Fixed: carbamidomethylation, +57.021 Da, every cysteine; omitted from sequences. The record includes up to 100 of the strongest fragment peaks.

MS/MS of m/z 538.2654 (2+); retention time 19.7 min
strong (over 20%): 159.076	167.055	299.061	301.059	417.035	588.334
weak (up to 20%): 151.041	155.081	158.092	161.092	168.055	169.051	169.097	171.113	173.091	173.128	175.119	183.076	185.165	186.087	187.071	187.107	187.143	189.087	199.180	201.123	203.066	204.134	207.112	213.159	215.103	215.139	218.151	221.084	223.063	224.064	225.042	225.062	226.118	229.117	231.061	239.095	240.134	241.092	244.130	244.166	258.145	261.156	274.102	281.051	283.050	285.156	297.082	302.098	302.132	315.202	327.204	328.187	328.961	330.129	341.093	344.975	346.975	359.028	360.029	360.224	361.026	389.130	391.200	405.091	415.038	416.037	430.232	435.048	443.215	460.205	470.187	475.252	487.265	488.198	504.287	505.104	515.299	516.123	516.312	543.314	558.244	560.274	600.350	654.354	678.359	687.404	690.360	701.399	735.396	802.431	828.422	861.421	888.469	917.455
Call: SADDVIDVNK (prob. 99%)
Modified residues: none | Molecular formula: C44H74N12O19 | Monoisotopic mass: 1074.5193 Da | Share of listed intensity explained: 20% | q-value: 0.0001 | Residues the ladder does not order: S1-A2, N9-K10
Ion assignments: 159.08 b2+, 244.13 y2-NH3+, 261.16 y2+, 274.10 b3+, 360.22 y3+, 389.13 b4+, 460.21 a5+, 470.19 b5-H2O+, 475.25 y4+, 488.20 b5+, 588.33 y5+, 687.40 y6+, 802.43 y7+, 917.46 y8+

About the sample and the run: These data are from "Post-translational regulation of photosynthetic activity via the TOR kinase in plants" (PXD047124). Sample species: Nicotiana benthamiana. Sample conditions: material: leaf; treatment: biotin labelling; time: 2 h; extract: streptavidin enrichment of biotinylated proteins. Enzymatic digestion was performed using trypsin. The mass spectrometer used was Q Exactive, with HCD as the fragmentation method.